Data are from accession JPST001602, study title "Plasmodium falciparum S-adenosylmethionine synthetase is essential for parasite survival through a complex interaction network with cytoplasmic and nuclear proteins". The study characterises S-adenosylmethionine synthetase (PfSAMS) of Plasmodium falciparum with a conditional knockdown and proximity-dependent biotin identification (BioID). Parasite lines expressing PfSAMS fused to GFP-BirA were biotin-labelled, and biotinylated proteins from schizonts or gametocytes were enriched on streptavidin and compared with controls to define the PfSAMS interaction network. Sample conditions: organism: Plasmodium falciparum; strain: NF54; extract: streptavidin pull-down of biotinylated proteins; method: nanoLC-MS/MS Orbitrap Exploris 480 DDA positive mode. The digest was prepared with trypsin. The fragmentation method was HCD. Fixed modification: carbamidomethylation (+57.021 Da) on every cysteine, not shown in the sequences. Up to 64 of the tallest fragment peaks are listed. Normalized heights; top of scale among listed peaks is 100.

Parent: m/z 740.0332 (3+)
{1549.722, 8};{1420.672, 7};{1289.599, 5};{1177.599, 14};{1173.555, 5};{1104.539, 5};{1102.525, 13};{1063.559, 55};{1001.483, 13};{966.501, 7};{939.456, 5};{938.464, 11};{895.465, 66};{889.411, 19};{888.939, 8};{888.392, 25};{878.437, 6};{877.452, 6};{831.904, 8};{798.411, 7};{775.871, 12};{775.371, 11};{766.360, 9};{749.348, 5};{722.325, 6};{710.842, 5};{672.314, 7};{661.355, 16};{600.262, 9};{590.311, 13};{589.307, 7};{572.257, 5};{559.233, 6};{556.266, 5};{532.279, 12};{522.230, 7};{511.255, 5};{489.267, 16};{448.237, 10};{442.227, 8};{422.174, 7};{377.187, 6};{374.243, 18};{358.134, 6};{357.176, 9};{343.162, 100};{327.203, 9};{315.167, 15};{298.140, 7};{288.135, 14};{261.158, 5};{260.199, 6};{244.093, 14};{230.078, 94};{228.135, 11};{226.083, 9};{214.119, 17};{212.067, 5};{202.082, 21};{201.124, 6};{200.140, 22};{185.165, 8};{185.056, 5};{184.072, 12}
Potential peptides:
* NDIVNIENENPAPHATN(deam)NIK: 95%
* NDIVNIENENPAPHATNN(deam)IK: 5%
Localization is not certain.
Molecular formula: C93H148N28O35; Calculated monoisotopic mass: 2217.0662 Da; Share of listed intensity explained: 78%; Bonds covered: 16 of 19; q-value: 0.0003; Residues the ladder does not order: N1-D2, N8-E9, I19-K20
Fragment assignments (best match):
343.162 b3
230.078 b2
895.465 y8
1063.559 y10
200.140 internal NI-CO
202.082 a2
374.243 y3
214.119 internal VN
661.355 y6
489.267 y4
315.167 a3
244.093 internal EN
1177.599 y11
590.311 y5
775.871 y14++ isotope
532.279 y10++
228.135 internal NI
775.371 y14++
938.464 y17++
448.237 y8++
766.360 y14-H2O++
357.176 internal NIE
327.203 internal IVN
226.083 internal EN-H2O
831.904 y15++
888.939 y16++
442.227 b4
1549.722 y14
522.230 internal PHATN(deam)
966.501 y9
589.307 y11++
798.411 b7
1420.672 b13
877.452 y8-H2O
358.134 internal NEN
260.199 y2
878.437 y8-NH3
556.266 b5
212.067 b2-H2O
1289.599 y12-NH3
710.842 y13++